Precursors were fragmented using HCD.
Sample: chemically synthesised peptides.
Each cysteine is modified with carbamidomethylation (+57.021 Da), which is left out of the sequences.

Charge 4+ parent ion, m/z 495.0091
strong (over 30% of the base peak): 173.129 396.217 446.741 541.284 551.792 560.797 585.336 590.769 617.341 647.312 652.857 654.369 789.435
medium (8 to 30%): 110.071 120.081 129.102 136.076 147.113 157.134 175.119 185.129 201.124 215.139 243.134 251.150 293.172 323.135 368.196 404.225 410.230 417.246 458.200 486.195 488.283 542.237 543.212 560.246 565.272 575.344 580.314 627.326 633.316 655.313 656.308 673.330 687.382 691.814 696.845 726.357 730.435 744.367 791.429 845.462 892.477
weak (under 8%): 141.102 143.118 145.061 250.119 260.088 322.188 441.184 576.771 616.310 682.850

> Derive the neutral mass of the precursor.
1976.007 Da [(m/z − 1.00728) × 4].

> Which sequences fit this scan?
QPNYGLAIEVTHLHQTR 0.90

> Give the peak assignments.
175.119  y(1)
404.225  y(3)
541.284  y(4)
654.369  y(5)
791.429  y(6)
396.217  y(6)²⁺
892.477  y(7)
446.741  y(7)²⁺
560.797  y(9)²⁺
617.341  y(10)²⁺
652.857  y(11)²⁺
560.246  b(5)
673.330  b(6)
744.367  b(7)
551.792  y(9)-H2O²⁺
323.135  b(3)-NH3
486.195  b(4)-NH3
542.237  b(5)-H2O
656.308  b(6)-NH3
726.357  b(7)-H2O
157.134  internal-LA-CO
173.129  internal-VT-CO
185.129  internal-LA
201.124  internal-VT
215.139  internal-IE-CO
243.134  internal-IE
251.150  internal-HL
616.310  internal-PNYGLA
110.071  Imm-H
136.076  Imm-Y